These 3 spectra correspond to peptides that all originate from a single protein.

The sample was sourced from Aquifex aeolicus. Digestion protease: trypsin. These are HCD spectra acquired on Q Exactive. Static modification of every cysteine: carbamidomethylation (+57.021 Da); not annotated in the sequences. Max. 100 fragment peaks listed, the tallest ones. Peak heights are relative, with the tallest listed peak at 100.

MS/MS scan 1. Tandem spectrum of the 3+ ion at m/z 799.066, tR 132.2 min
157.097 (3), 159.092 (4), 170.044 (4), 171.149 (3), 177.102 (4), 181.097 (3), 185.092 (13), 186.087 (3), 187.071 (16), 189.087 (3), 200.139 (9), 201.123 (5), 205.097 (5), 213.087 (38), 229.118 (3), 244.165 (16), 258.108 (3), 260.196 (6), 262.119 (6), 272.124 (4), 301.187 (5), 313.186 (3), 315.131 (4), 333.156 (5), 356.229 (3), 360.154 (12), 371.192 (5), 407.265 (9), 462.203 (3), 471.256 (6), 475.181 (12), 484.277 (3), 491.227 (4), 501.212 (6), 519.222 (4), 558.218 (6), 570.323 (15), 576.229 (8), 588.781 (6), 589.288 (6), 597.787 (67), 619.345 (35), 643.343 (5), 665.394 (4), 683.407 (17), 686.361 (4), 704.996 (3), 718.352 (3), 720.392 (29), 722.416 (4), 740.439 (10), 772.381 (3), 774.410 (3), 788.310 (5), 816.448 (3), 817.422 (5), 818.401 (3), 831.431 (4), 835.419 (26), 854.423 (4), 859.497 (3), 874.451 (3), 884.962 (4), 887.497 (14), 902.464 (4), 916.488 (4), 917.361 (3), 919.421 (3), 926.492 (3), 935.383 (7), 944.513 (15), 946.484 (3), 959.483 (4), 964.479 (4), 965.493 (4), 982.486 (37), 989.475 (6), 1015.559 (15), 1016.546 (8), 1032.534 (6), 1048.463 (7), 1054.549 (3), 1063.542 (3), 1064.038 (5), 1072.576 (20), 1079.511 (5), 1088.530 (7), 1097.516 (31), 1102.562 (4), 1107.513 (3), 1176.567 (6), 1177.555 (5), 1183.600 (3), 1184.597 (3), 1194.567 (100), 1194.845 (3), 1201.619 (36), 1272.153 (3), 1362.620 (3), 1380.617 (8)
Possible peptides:
1) AKGVDVIGFGAGEPDFDTPDFIK, probability 99%
Ions assigned: 260.196 is y2+ | 407.265 is y3+ | 619.345 is y5+ | 720.392 is y6+ | 835.419 is y7+ | 982.486 is y8+ | 1097.516 is y9+ | 1194.567 is y10+ | 597.787 is y10++ | 200.139 is b2+ | 356.229 is b4+ | 471.256 is b5+ | 570.323 is b6+ | 683.407 is b7+ | 887.497 is b9+ | 944.513 is b10+ | 1015.559 is b11+ | 1072.576 is b12+ | 1201.619 is b13+ | 964.479 is y8-H2O+ | 1079.511 is y9-H2O+ | 588.781 is y10-H2O++ | 1362.620 is y12-H2O+ | 665.394 is b7-H2O+ | 722.416 is b8-H2O+ | 1183.600 is b13-H2O+ | 1184.597 is b13-NH3+ | 772.381 is b16-NH3++ | 859.497 is a9+ | 157.097 is GV internal | 177.102 is GF-CO internal | 185.092 is PD-CO internal | 186.087 is GAG internal | 187.071 is GE internal | 205.097 is GF internal | 213.087 is PD internal | 258.108 is AGE internal | 262.119 is GFG internal | 272.124 is GVD internal | 315.131 is GAGE internal | 333.156 is GFGA internal | 360.154 is PDF internal | 371.192 is GVDV internal | 475.181 is PDFD internal | 576.229 is PDFDT internal | 589.288 is y10-H2O++ M+1

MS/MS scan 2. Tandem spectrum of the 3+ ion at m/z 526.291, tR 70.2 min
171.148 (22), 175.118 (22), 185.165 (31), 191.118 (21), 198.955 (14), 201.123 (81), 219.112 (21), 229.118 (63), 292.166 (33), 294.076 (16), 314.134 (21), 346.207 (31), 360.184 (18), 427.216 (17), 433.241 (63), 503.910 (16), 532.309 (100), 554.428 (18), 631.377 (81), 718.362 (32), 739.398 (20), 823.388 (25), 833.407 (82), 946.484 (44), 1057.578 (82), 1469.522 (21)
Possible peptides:
1) VEYKPSEIVVSAGAK, probability 99%
Ions assigned: 346.207 is y4+ | 433.241 is y5+ | 532.309 is y6+ | 631.377 is y7+ | 1057.578 is y11+ | 739.398 is y14++ | 229.118 is b2+ | 833.407 is b7+ | 946.484 is b8+ | 201.123 is a2+ | 292.166 is YK internal | 314.134 is PSE internal | 427.216 is PSEI internal

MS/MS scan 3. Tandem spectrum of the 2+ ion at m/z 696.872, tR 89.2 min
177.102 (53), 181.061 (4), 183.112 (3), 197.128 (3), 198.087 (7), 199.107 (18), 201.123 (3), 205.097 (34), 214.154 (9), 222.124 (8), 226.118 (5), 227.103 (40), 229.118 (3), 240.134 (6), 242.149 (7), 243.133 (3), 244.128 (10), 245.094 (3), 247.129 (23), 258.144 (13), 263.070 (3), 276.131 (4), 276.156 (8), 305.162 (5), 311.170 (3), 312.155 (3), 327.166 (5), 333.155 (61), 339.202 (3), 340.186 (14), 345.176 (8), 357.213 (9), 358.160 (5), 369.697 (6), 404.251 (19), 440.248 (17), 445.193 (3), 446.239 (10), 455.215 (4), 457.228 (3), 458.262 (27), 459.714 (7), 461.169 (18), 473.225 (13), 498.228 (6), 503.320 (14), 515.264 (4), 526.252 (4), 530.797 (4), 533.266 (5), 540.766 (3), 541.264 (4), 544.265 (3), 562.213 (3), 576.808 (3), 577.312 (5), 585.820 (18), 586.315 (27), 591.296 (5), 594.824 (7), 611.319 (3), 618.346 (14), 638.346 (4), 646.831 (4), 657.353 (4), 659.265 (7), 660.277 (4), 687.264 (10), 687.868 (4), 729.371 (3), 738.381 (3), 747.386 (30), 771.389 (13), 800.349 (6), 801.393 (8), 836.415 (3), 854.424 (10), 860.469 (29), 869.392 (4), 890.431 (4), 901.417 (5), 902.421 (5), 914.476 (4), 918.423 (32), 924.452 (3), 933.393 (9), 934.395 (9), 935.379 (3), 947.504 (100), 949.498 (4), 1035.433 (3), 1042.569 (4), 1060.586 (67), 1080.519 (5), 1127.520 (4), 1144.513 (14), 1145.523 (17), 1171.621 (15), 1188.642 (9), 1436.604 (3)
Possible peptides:
1) GFQLSLEDVKEK, probability 99%
Ions assigned: 276.156 is y2+ | 404.251 is y3+ | 503.320 is y4+ | 618.346 is y5+ | 747.386 is y6+ | 860.469 is y7+ | 947.504 is y8+ | 1060.586 is y9+ | 530.797 is y9++ | 1188.642 is y10+ | 594.824 is y10++ | 205.097 is b2+ | 333.155 is b3+ | 446.239 is b4+ | 533.266 is b5+ | 890.431 is b8+ | 258.144 is y2-H2O+ | 729.371 is y6-H2O+ | 1042.569 is y9-H2O+ | 1171.621 is y10-NH3+ | 585.820 is y10-H2O++ | 586.315 is y10-NH3++ | 515.264 is b5-H2O+ | 177.102 is a2+ | 305.162 is a3+ | 687.868 is p-H2O++ | 183.112 is LS-H2O internal | 201.123 is LS internal | 214.154 is QL-CO internal | 242.149 is QL internal | 243.133 is LE internal | 358.160 is LED internal | 445.193 is SLED internal | 457.228 is LEDV internal
Probable second peptide in the scan: KDITPTDM[Oxidation]PELD/2 at m/z 695.82, with 244.128 is b2+ | 247.129 is y2+ | 357.213 is b3+ | 458.262 is b4+ | 473.225 is y4+ | 771.389 is b7+ | 918.423 is b8+ | 1144.513 is b10+

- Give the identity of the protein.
  Probable aspartate/prephenate aminotransferase (aspC, O67781).

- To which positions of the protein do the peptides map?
  AKGVDVIGFGAGEPDFDTPDFIK (29-51), VEYKPSEIVVSAGAK (88-102), GFQLSLEDVKEK (150-161).

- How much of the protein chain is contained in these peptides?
  The peptides cover 50 of the 394 residues, i.e. 13%.